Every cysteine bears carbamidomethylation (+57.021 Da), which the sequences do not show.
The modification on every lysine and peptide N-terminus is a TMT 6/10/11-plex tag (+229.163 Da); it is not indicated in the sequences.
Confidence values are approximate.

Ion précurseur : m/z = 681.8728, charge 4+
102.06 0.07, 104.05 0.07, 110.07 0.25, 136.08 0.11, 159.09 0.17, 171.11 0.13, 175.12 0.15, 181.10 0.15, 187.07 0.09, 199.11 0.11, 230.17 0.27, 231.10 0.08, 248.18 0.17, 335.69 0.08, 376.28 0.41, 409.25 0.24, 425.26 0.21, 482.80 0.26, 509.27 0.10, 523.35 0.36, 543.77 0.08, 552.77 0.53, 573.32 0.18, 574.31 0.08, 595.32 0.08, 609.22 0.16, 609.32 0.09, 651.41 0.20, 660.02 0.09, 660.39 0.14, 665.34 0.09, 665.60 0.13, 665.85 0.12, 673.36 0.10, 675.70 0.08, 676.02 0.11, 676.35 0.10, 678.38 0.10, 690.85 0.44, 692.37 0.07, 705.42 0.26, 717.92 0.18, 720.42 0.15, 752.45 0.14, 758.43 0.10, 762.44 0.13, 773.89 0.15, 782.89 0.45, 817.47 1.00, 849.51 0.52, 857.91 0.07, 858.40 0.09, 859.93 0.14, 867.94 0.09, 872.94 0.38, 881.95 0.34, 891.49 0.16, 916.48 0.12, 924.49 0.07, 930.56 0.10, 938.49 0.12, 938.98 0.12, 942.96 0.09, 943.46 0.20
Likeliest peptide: EASRPPEEPSAPSPTLPTQFK (90%)
Formula: C116[13C]8H196N28[15N]2O38; Theoretical neutral mass: 2723.4536 Da; Explained intensity: 37%; Bond coverage: 8 of 20; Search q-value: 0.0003; Source protein: Wolf-Hirschhorn syndrome candidate 2 (Human) (Nelfa, Q5U2N1); Position in protein: 351-371; Organism: Rattus norvegicus; Measured neutral mass: 2723.462 Da; Order taken from the database: E1-A11, P12-S13, P14-T15
Fragment ions: 849.51 (y5), 782.89 (b13^2), 690.85 (b11^2), 376.28 (y1), 872.94 (b15-18^2), 523.35 (y2), 881.95 (b15^2), 230.17 (whole tag), 409.25 (PTLP internal), 425.26 (y5^2), 651.41 (y3), 773.89 (b13-18^2), 752.45 (y4), 938.49 (b16^2), 102.06 (immonium E)

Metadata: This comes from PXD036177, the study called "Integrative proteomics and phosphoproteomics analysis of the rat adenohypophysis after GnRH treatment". Species: Rattus norvegicus. Sample details: material: adenohypophysis; multiplexed conditions: negative control and GnRH (gonadorelin) treated. Proteolysis: trypsin. Instrument: Q Exactive HF (fragmentation by HCD).